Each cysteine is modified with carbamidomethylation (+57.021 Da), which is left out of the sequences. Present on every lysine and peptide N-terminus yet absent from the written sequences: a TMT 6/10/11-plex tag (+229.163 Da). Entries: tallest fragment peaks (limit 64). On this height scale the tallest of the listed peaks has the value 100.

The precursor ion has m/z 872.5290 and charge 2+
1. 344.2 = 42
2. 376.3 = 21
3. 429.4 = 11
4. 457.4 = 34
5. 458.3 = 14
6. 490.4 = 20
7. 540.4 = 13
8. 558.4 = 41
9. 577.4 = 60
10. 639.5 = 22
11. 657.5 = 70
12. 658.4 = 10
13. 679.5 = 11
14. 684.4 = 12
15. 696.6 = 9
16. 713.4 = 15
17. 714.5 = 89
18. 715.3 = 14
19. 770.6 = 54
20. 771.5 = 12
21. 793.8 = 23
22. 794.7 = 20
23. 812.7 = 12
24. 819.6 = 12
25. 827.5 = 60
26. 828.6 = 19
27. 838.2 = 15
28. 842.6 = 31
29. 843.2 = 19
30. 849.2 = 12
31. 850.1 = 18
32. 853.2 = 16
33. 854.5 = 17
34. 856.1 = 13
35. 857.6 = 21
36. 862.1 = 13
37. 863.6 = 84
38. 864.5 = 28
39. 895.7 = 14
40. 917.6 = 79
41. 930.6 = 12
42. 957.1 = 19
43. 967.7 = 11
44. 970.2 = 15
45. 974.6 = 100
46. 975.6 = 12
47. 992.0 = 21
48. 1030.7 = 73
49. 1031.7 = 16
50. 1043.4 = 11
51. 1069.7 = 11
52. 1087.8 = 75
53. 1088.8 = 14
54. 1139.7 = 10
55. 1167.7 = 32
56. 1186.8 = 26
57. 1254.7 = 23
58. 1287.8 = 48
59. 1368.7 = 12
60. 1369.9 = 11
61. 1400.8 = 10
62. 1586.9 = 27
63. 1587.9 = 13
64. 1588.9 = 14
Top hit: NITVLFLHSNK, 99%
Molecular formula: C75[13C]8H136N18[15N]2O20
Monoisotopic mass: 1743.0449 Da
Explained intensity: 72%
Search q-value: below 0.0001
Taxon: Homo sapiens
Explained peaks:
1. 344.2 = 42 "b1"
2. 376.3 = 21 "y1"
3. 429.4 = 11 "a2"
4. 457.4 = 34 "b2"
5. 458.3 = 14 "b2 M+1"
6. 490.4 = 20 "y2"
7. 540.4 = 13 "b3-H2O"
8. 558.4 = 41 "b3"
9. 577.4 = 60 "y3"
10. 639.5 = 22 "b4-H2O"
11. 657.5 = 70 "b4"
12. 658.4 = 10 "b4 M+1"
13. 679.5 = 11 "?"
14. 684.4 = 12 "?"
15. 696.6 = 9 "?"
16. 713.4 = 15 "?"
17. 714.5 = 89 "y4"
18. 715.3 = 14 "y4 M+1"
19. 770.6 = 54 "b5"
20. 771.5 = 12 "b5 M+1"
21. 793.8 = 23 "?"
22. 794.7 = 20 "?"
23. 812.7 = 12 "?"
24. 819.6 = 12 "?"
25. 827.5 = 60 "y5"
26. 828.6 = 19 "y5 M+1"
27. 838.2 = 15 "?"
28. 842.6 = 31 "?"
29. 843.2 = 19 "?"
30. 849.2 = 12 "?"
31. 850.1 = 18 "?"
32. 853.2 = 16 "?"
33. 854.5 = 17 "?"
34. 856.1 = 13 "?"
35. 857.6 = 21 "?"
36. 862.1 = 13 "?"
37. 863.6 = 84 "prec-H2O++"
38. 864.5 = 28 "?"
39. 895.7 = 14 "?"
40. 917.6 = 79 "b6"
41. 930.6 = 12 "?"
42. 957.1 = 19 "?"
43. 967.7 = 11 "?"
44. 970.2 = 15 "?"
45. 974.6 = 100 "y6"
46. 975.6 = 12 "y6 M+1"
47. 992.0 = 21 "?"
48. 1030.7 = 73 "b7"
49. 1031.7 = 16 "b7 M+1"
50. 1043.4 = 11 "?"
51. 1069.7 = 11 "y7-H2O"
52. 1087.8 = 75 "y7"
53. 1088.8 = 14 "y7 M+1"
54. 1139.7 = 10 "a8"
55. 1167.7 = 32 "b8"
56. 1186.8 = 26 "y8"
57. 1254.7 = 23 "b9"
58. 1287.8 = 48 "y9"
59. 1368.7 = 12 "b10"
60. 1369.9 = 11 "?"
61. 1400.8 = 10 "y10"
62. 1586.9 = 27 "?"
63. 1587.9 = 13 "?"
64. 1588.9 = 14 "?"

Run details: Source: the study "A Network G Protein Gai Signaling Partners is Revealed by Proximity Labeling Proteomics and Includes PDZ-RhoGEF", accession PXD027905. The specimen is from Homo sapiens. The sample was digested using trypsin. Spectra were acquired by CID fragmentation; the instrument was Orbitrap Fusion. Fragments were measured at unit resolution, so match them within 0.5 m/z.